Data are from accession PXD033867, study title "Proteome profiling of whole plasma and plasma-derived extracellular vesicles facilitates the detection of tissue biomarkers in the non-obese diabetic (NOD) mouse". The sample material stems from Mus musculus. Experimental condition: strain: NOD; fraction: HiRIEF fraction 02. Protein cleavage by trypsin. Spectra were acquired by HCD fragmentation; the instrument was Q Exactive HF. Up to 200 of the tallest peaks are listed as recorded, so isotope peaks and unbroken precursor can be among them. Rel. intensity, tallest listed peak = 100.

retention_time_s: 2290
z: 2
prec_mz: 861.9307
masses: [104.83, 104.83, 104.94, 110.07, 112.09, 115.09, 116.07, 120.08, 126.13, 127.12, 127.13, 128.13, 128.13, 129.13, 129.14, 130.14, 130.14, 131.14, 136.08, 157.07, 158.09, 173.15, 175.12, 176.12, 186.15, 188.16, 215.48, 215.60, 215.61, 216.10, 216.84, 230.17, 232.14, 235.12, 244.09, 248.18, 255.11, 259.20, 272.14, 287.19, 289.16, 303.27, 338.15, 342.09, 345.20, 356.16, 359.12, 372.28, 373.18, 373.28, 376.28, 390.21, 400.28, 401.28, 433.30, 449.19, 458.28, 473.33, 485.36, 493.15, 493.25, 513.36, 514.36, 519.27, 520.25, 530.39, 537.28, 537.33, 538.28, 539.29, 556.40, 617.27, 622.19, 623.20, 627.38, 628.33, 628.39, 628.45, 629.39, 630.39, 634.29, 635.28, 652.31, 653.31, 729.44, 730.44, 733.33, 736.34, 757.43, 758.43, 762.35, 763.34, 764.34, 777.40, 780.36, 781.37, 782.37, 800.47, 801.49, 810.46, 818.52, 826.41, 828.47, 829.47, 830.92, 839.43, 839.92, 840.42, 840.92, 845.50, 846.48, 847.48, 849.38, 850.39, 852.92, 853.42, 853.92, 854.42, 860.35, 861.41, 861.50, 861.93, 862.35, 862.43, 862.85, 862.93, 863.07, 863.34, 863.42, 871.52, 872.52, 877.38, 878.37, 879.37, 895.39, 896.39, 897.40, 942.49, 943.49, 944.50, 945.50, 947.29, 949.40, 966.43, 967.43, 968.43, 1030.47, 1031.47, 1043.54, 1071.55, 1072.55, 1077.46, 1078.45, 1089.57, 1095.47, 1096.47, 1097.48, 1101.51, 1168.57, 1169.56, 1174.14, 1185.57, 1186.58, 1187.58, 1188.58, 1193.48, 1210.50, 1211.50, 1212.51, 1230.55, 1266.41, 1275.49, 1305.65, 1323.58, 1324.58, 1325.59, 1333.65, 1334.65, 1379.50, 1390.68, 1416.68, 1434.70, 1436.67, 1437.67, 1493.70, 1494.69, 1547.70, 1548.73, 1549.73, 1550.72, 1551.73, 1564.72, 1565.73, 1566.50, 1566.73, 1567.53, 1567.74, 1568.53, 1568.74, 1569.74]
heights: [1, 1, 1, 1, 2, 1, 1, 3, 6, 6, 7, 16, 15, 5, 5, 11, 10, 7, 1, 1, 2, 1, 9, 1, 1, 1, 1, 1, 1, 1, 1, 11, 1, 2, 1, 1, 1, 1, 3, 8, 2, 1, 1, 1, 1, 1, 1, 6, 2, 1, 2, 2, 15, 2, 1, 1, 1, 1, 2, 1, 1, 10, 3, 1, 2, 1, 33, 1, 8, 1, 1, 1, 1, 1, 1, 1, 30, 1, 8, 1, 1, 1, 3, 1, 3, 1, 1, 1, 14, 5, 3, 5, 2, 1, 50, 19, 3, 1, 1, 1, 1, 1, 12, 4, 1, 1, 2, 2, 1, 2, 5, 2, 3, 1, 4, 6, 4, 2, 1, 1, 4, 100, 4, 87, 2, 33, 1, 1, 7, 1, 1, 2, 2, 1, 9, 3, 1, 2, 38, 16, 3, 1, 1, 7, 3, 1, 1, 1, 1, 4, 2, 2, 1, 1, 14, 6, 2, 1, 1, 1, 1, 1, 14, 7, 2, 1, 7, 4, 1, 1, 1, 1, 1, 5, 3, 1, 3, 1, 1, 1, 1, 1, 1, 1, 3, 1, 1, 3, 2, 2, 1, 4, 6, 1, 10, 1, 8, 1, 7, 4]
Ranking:
- [TMT6plex]-GLIDEAN[Deamidated]QDFTNR 0.99
Modifications: a TMT 6/10/11-plex tag on the N-terminus and deamidation on N7; Calculated monoisotopic mass: 1721.8423 Da; Protein match: Fibrinogen alpha chain (Fga, E9PV24); Observed mass: 1721.847 Da
Peak identities: 112.09 immonium R-NH3, 120.08 immonium F, 126.13 reporter ion, 127.12 reporter ion, 127.13 reporter ion, 128.13 reporter ion, 128.13 reporter ion, 129.13 reporter ion, 129.14 reporter ion, 130.14 reporter ion, 130.14 reporter ion, 131.14 reporter ion, 158.09 y1-NH3, 175.12 y1, 176.12 y1 isotope, 216.10 internal TN, 230.17 intact tag, 244.09 internal N[Deamidated]Q, 259.20 a1, 272.14 y2-NH3, 287.19 b1, 289.16 y2, 359.12 internal N[Deamidated]QD, 372.28 a2, 373.18 y3-NH3, 373.28 a2 isotope, 390.21 y3, 400.28 b2, 401.28 b2 isotope, 485.36 a3, 513.36 b3, 514.36 b3 isotope, 519.27 y4-H2O, 520.25 y4-NH3, 537.28 y4, 538.28 y4 isotope, 539.29 y4 2nd isotope, 628.39 b4, 629.39 b4 isotope, 630.39 b4 2nd isotope, 634.29 y5-H2O, 635.28 y5-NH3, 652.31 y5, 653.31 y5 isotope, 729.44 a5, 730.44 a5 isotope, 757.43 b5, 758.43 b5 isotope, 762.35 y6-H2O, 763.34 y6-NH3, 764.34 y6-NH3 isotope, 780.36 y6, 781.37 y6 isotope, 782.37 y6 2nd isotope, 800.47 a6, 810.46 b6-H2O, 828.47 b6, 829.47 b6 isotope, 852.92 parent-H2O^2, 853.42 parent-NH3^2, 853.92 parent-NH3^2 isotope, 854.42 parent-NH3^2 2nd isotope, 861.93 parent^2, 862.43 parent^2 isotope, 862.93 parent^2 2nd isotope, 877.38 y7-H2O, 878.37 y7-NH3, 879.37 y7-NH3 isotope, 895.39 y7, 896.39 y7 isotope, 897.40 y7 2nd isotope, 943.49 b7, 944.50 b7 isotope, 945.50 b7 2nd isotope, 949.40 y8-NH3, 966.43 y8, 967.43 y8 isotope, 968.43 y8 2nd isotope, 1071.55 b8, 1072.55 b8 isotope, 1077.46 y9-H2O, 1095.47 y9, 1096.47 y9 isotope, 1097.48 y9 2nd isotope, 1168.57 b9-H2O, 1169.56 b9-NH3, 1186.58 b9, 1187.58 b9 isotope, 1188.58 b9 2nd isotope, 1193.48 y10-NH3, 1210.50 y10, 1211.50 y10 isotope, 1212.51 y10 2nd isotope, 1305.65 a10, 1323.58 y11, 1324.58 y11 isotope, 1325.59 y11 2nd isotope, 1333.65 b10, 1334.65 b10 isotope, 1416.68 b11-H2O, 1434.70 b11, 1436.67 y12, 1437.67 y12 isotope, 1548.73 b12, 1549.73 b12 isotope, 1550.72 b12 2nd isotope, 1551.73 b12 3rd isotope